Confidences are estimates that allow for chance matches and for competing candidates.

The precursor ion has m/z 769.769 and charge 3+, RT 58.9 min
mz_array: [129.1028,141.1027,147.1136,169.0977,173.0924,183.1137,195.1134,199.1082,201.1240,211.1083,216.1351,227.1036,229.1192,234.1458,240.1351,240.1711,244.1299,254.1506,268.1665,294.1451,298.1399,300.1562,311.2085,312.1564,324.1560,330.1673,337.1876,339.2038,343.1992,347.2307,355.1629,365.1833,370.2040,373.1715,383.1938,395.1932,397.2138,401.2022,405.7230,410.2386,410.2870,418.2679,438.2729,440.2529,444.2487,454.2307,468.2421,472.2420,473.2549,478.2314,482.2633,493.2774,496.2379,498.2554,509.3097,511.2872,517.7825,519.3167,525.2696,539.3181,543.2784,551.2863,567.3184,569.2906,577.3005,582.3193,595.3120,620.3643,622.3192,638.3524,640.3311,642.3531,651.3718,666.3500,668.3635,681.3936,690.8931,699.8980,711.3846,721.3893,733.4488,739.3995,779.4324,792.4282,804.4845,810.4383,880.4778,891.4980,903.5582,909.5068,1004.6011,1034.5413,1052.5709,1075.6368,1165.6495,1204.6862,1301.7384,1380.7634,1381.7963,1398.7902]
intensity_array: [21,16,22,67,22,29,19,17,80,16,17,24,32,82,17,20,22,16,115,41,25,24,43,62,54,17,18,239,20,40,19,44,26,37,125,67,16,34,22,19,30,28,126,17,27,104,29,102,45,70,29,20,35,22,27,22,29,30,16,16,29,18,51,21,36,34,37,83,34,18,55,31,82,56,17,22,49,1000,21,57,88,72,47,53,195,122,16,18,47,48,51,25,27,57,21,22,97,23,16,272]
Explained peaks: {"y1": 147.1136, "y2": 234.1458, "y3": 347.2307, "y4": 418.2679, "y5": 519.3167, "y6": 620.3643, "y7": 733.4488, "y8": 804.4845, "y9": 903.5582, "y10": 1004.6011, "y11": 1075.6368, "y12": 1204.6862, "y13": 1301.7384, "y13++": 651.3718, "y14": 1398.7902, "y14++": 699.8980, "b2": 229.1192, "b3": 330.1673, "b4": 401.2022, "b5": 472.2420, "b6": 569.2906, "b7": 640.3311, "b8": 739.3995, "b9": 810.4383, "b10": 909.5068, "y1-H2O": 129.1028, "y2-H2O": 216.1351, "y14-H2O++": 690.8931, "b2-H2O": 211.1083, "b3-H2O": 312.1564, "b4-H2O": 383.1938, "b5-H2O": 454.2307, "b6-H2O": 551.2863, "b7-H2O": 622.3192, "b8-H2O": 721.3893, "b9-H2O": 792.4282, "b10-H2O": 891.4980, "a2": 201.1240, "a5": 444.2487, "internal AP-CO": 141.1027, "internal AP": 169.0977, "internal TA": 173.0924, "internal PP": 195.1134, "internal PE-CO": 199.1082, "internal PE": 227.1036, "internal AAP": 240.1351, "internal TAA": 244.1299, "internal PAV": 268.1665, "internal PEA": 298.1399, "internal PPE": 324.1560, "internal APAV": 339.2038, "internal VTAA": 343.1992, "internal PPEA": 395.1932, "internal PAVAV": 438.2729, "internal PEATV": 498.2554, "internal PPEATV": 595.3120}
Candidate: EVTAAPAVAVPPEATVAITTALSK, 99%
PTMs: none | Chemical formula: C103H175N25O34 | Theoretical neutral mass: 2306.2733 Da | Protein match: Serine/threonine-protein phosphatase 6 regulatory subunit 2 (PPP6R2, O75170) | Organism: Homo sapiens | Neutral mass: 2306.285 Da

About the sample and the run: The sample originates from Homo sapiens. Digestion enzyme: trypsin. MS/MS fragmentation: HCD.